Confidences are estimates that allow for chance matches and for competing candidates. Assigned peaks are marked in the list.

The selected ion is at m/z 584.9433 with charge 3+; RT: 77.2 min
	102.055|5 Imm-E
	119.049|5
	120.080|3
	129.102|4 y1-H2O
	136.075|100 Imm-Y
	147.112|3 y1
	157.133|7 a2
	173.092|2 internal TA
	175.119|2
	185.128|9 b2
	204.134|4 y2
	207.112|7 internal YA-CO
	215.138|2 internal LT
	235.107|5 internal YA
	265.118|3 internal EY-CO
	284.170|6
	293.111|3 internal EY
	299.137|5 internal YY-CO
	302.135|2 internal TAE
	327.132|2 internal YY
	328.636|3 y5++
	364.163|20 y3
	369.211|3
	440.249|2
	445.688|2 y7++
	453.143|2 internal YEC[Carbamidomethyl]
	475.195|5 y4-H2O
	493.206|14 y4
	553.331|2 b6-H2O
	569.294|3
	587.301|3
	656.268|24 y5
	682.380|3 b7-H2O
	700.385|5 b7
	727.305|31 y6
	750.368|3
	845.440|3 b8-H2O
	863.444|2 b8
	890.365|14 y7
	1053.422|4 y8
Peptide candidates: {"IALTTAEYYAYEC[Carbamidomethyl]GK": "confident, 99%"}
Modifications: carbamidomethylation on C13; Formula: C79H117N17O26S; Calculated mass: 1751.8076 Da; Error: +0.2 ppm; Cleavages seen: 9 of 14; Observed mass: 1751.808 Da

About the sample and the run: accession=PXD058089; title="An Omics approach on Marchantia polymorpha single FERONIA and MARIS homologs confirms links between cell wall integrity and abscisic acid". Species: Marchantia polymorpha. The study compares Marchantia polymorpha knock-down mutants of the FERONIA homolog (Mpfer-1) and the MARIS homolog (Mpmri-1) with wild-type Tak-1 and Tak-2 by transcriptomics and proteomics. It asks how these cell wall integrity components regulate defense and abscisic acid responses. Conditions of this sample: run type: fraction series; material: thallus with rhizoids; pooled conditions: Tak-1, Tak-2, Mpfer-1, Mpmri-1; extract: strong cation exchange fractionation; fraction: SCX fraction 6. The sample was digested using trypsin. Run on Q Exactive Plus, fragmented with HCD.